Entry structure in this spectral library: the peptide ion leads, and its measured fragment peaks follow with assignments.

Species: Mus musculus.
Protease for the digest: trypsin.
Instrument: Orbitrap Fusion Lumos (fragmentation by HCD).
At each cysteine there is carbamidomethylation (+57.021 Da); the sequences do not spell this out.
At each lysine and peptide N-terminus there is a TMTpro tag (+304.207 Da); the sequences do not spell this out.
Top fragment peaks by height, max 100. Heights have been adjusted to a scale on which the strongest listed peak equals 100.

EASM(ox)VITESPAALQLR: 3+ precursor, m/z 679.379
101.0709 ... 2 "Q immonium"
110.0711 ... 2
120.6203 ... 2
136.0753 ... 2
149.1224 ... 2
149.1316 ... 4
149.1407 ... 6
149.1512 ... 10
149.1610 ... 5
149.1700 ... 3
149.1786 ... 2
149.1879 ... 2
175.1191 ... 8 "y1"
178.0528 ... 2
178.2596 ... 11
189.0870 ... 2
210.0249 ... 4
215.1390 ... 1
224.1390 ... 3
230.1698 ... 6
231.0974 ... 2
240.1337 ... 3 "internal PAA"
258.1557 ... 3
288.2033 ... 2 "y2"
305.2144 ... 3 "cleaved tag"
313.1879 ... 2 "internal ALQ"
318.1289 ... 2 "internal TES"
321.2092 ... 2
323.2249 ... 3
358.7165 ... 2
359.1557 ... 3
364.7167 ... 36
373.2208 ... 2
373.7220 ... 89
378.7137 ... 8
380.7298 ... 5
384.7406 ... 6 "y7^2"
387.7195 ... 4
388.2872 ... 3
413.1716 ... 2
416.2600 ... 2 "y3"
421.2581 ... 2
425.2380 ... 2
426.2705 ... 2 "internal ALQL"
429.7623 ... 4
430.2640 ... 100
430.7312 ... 2
434.2573 ... 6 "b1"
444.2293 ... 1
444.2614 ... 8
451.3200 ... 8
457.2113 ... 16
476.7753 ... 3
485.7805 ... 7
494.7869 ... 8
505.2949 ... 13 "b2"
514.2335 ... 3
529.3477 ... 3 "y4"
534.7941 ... 1 "y10-NH3^2"
543.1313 ... 2
550.3029 ... 2
559.3083 ... 3
590.3114 ... 2
592.3245 ... 11 "b3"
593.8146 ... 3
600.3824 ... 6 "y5"
602.8256 ... 2
609.3494 ... 2
622.3532 ... 2
641.3997 ... 2
646.0477 ... 2
646.3470 ... 2
647.3557 ... 10
652.3735 ... 2
658.3718 ... 3
671.4216 ... 7 "y6"
703.3996 ... 2
746.4361 ... 2
747.4377 ... 3
751.4453 ... 2 "y7-NH3"
756.4224 ... 3
768.4723 ... 33 "y7"
774.4327 ... 3 "b5-CH4SO"
821.4131 ... 2
838.4777 ... 2 "y8-NH3"
855.5046 ... 26 "y8"
859.5267 ... 3
887.5192 ... 2 "b6-CH4SO"
890.5065 ... 4
909.5017 ... 2
984.5507 ... 12 "y9"
1036.5638 ... 2
1041.5701 ... 3
1068.5857 ... 2
1085.5952 ... 61 "y10"
1139.5918 ... 2
1198.6766 ... 4 "y11"
1208.6608 ... 2
1297.7534 ... 1 "y12"
1307.7382 ... 3
Est. probability: 90%

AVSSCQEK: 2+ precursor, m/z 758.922
101.7053 ... 3
104.7009 ... 4
107.0669 ... 4
109.5973 ... 3
111.3172 ... 4
121.0046 ... 4
135.6073 ... 5
139.3292 ... 5
140.2733 ... 4
153.1214 ... 4
161.9905 ... 5
167.0553 ... 15
172.3570 ... 5
178.2625 ... 54
190.9153 ... 5
208.3168 ... 5
210.0252 ... 6
230.1702 ... 47
232.1774 ... 12
239.0948 ... 12
262.2625 ... 6
274.8285 ... 5
299.0618 ... 33
305.2149 ... 30 "cleaved tag"
348.2572 ... 21 "a1"
355.0714 ... 10
359.0290 ... 23
376.2523 ... 75 "b1"
388.2895 ... 8
447.3254 ... 9 "a2"
451.3205 ... 47 "y1"
475.3200 ... 47 "b2"
562.3536 ... 34 "b3"
580.3636 ... 22 "y2"
649.3855 ... 17 "b4"
691.3984 ... 10 "y3-NH3"
708.4224 ... 14 "y3"
726.9337 ... 6
727.4246 ... 10
749.9149 ... 16 "parent-H2O^2"
809.4177 ... 14 "b5"
868.4540 ... 27 "y4"
937.4741 ... 24 "b6"
955.4877 ... 22 "y5"
1042.5192 ... 45 "y6"
1066.5170 ... 33 "b7"
1131.5410 ... 13
1141.5864 ... 26 "y7"
1212.6222 ... 16
1287.6655 ... 30
1342.6862 ... 8
1356.6918 ... 52
1358.7061 ... 32
1359.7042 ... 79
1360.7089 ... 100
1362.7124 ... 44
Est. probability: 99%